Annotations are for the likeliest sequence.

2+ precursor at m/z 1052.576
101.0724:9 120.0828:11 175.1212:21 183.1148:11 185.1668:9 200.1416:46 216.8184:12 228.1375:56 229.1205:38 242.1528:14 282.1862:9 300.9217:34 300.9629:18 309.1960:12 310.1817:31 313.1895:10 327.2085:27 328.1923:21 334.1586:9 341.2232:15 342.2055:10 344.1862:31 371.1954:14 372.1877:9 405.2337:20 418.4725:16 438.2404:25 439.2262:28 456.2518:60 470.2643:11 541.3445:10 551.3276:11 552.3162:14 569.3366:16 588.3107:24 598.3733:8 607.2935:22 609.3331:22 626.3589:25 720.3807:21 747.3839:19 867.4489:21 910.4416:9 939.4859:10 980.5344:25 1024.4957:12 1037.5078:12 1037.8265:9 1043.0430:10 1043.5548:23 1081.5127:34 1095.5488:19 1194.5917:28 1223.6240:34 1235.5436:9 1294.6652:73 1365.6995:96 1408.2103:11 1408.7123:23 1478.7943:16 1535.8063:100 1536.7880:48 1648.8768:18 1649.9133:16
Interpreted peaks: 175.1212 = y1, 405.2337 = y3, 607.2935 = y5, 720.3807 = y6, 867.4489 = y7, 980.5344 = y8, 1223.6240 = y10, 1294.6652 = y11, 1365.6995 = y12, 1478.7943 = y13, 1535.8063 = y14, 228.1375 = b2, 327.2085 = b3, 456.2518 = b4, 569.3366 = b5, 626.3589 = b6, 309.1960 = b3-H2O, 310.1817 = b3-NH3, 438.2404 = b4-H2O, 439.2262 = b4-NH3, 551.3276 = b5-H2O, 552.3162 = b5-NH3, 609.3331 = b6-NH3, 101.0724 = a1, 200.1416 = a2, 541.3445 = a5, 229.1205 = int. VE, 242.1528 = int. GIA, 313.1895 = int. GIAA, 328.1923 = int. VVE, 342.2055 = int. VEI, 120.0828 = imm. F
Best match: QVVEIGIAAQDLFLSDMVR
Match confidence: 0.99
Lower-ranked matches: none close
PTMs: none
Chemical formula: C93H154N24O29S
Calculated monoisotopic mass: 2103.1034 Da
Matched intensity: 64%
Bonds covered: 14 of 18
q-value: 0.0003
Protein match: Triosephosphate isomerase (tpiA, A0A9Q3SX70)
Protein positions: 41-59
Organism: Leuconostoc gasicomitatum
Neutral mass: 2103.137 Da

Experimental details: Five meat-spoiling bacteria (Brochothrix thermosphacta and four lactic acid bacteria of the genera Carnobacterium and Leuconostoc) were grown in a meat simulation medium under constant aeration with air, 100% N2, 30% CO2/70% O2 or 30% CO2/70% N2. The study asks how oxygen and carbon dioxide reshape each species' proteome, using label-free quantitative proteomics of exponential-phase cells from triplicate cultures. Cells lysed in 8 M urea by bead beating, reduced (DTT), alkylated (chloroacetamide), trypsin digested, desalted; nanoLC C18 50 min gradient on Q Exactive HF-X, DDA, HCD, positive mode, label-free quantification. The sample: material: bacterial cells; medium: meat simulation medium; time: exponential growth phase. Protein digestion was performed with trypsin. Instrument: Q Exactive HF-X (fragmentation by HCD).